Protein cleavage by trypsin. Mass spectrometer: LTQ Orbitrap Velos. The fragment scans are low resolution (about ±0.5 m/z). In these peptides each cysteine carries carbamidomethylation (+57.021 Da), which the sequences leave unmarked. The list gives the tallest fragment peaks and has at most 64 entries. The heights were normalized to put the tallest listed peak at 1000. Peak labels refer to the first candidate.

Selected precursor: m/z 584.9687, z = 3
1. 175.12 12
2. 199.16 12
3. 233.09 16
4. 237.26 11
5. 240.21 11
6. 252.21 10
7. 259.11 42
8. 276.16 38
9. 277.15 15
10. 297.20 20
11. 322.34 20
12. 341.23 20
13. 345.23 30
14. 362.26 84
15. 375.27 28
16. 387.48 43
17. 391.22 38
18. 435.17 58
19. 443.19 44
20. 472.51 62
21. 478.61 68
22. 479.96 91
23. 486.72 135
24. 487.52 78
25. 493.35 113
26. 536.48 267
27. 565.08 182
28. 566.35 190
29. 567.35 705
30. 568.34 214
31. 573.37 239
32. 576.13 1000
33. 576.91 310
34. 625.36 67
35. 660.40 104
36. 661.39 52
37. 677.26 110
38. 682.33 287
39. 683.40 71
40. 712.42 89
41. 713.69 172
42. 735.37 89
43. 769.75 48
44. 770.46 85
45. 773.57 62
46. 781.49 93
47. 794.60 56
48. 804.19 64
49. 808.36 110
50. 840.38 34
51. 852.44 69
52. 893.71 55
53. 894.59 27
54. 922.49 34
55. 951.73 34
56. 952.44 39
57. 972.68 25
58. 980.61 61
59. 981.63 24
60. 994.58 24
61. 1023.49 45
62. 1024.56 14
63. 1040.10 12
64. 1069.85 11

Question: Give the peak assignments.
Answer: 625.36 y5, 682.33 y6, 781.49 y7, 852.44 y8, 980.61 y9, 660.40 b5, 773.57 b6, 387.48 b6++, 972.68 b8, 486.72 b8++, 536.48 b9++, 565.08 b10++, 804.19 b14++, 661.39 b5 13C, 683.40 y6 13C, 981.63 y9 13C

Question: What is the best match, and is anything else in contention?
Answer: RVEQFIQAVGSFEDK (prob. 99%)

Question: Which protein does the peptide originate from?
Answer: 5'-3' exoribonuclease 3 (XRN3, Q9FQ03), residues 389 to 403 (other genes whose proteins hold it: 3).

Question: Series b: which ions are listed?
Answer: b5, b6, b8, b9, b10 and b14.